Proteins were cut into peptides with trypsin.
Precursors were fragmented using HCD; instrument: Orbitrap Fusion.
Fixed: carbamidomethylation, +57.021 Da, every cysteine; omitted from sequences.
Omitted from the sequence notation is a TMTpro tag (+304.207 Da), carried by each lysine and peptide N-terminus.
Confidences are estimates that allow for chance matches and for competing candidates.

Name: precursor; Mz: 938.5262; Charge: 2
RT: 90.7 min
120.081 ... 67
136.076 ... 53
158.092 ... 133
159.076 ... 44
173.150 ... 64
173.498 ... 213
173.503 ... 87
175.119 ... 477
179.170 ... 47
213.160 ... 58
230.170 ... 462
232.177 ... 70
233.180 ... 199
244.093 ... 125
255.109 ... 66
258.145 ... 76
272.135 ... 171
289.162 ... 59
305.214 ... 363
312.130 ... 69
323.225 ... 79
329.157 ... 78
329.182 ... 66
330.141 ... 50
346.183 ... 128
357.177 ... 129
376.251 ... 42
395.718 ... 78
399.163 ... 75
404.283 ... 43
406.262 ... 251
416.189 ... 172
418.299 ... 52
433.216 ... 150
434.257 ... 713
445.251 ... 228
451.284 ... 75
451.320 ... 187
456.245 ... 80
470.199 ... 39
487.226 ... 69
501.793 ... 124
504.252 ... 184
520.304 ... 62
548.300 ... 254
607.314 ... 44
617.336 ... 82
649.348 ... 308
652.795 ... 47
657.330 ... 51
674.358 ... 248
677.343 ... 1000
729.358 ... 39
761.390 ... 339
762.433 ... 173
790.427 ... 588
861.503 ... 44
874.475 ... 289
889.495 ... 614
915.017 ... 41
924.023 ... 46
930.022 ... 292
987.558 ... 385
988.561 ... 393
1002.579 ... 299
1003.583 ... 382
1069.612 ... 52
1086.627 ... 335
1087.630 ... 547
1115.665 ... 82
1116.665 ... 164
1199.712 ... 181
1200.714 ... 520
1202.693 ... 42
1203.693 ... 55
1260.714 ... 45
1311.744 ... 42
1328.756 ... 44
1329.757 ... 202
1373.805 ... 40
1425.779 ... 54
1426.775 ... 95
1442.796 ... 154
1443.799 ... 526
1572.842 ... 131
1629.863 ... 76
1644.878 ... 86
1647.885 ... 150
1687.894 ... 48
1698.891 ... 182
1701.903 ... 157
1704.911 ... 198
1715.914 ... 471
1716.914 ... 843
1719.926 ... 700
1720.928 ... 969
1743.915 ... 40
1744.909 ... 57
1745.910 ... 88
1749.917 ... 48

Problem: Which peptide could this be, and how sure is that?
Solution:
1. ENEIVLLSGLASGNR [high, 99%]

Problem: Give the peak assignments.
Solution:
158.092	y1-NH3
159.076	int(AS)
175.119	y1
213.160	int(IV)
244.093	int(NE)
258.145	int(LSG)
272.135	y2-NH3
289.162	y2
305.214	tag ion
329.157	y3-NH3
329.182	int(SGLA)
330.141	int(ASGN)
346.183	y3
357.177	int(NEI)
406.262	a1
416.189	y4-NH3
433.216	y4
434.257	b1
456.245	int(NEIV)
487.226	y5-NH3
504.252	y5
520.304	a2
548.300	b2
617.336	y6
649.348	a3
657.330	y7-NH3
674.358	y7
677.343	b3
761.390	y8
762.433	a4
790.427	b4
861.503	a5
874.475	y9
889.495	b5
987.558	y10
988.561	y10 iso1
1002.579	b6
1086.627	y11
1115.665	b7
1199.712	y12
1202.693	b8
1203.693	b8 iso1
1328.756	y13
1425.779	y14-NH3
1442.796	y14

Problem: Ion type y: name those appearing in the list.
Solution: y1, y2, y3, y4, y5, y6, y7, y8, y9, y10, y11, y12, y13 and y14.

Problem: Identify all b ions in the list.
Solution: b1, b2, b3, b4, b5, b6, b7 and b8.